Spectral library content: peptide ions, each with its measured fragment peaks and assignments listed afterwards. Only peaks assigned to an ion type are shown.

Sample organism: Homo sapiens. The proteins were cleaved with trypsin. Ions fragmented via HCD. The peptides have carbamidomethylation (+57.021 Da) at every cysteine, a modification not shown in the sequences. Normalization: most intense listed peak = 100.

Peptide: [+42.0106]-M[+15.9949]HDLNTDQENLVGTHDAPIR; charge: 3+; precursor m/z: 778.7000
354.693   13 y6²⁺; 378.141   11 b3-CH4SO; 385.256   14 y3; 405.218   5 y7²⁺; 433.728   16 y8²⁺; 442.139   21 b3
456.293   45 y4; 483.262   16 y9²⁺; 491.226   5 b4-CH4SO; 539.800   5 y10²⁺; 555.224   14 b4; 571.320   20 y5
571.725   8 b9²⁺; 596.827   5 y11²⁺; 605.267   4 b5-CH4SO; 620.237   4 b10-NH3²⁺; 669.267   13 b5; 685.289   14 b11²⁺
708.379   21 y6; 715.683   28 y19³⁺; 716.866   8 y13-NH3²⁺; 725.378   5 y13²⁺; 757.366   24 p-CH4SO³⁺; 770.316   7 b6
772.696   9 p-H2O³⁺; 773.026   17 p-NH3³⁺; 809.427   14 y7; 821.342   4 b7-CH4SO; 833.414   6 y15²⁺; 848.437   4 y8-H2O
866.448   100 y8; 881.927   5 y16-NH3²⁺; 885.341   13 b7; 890.435   11 y16²⁺; 946.978   8 y17²⁺; 965.516   52 y9
995.980   4 y18-NH3²⁺; 1004.492   8 y18²⁺; 1013.398   10 b8; 1073.018   7 y19²⁺; 1142.444   8 b9; 1256.488   13 b10
1321.679   4 y12; 1369.569   6 b11
Estimated confidence: 0.99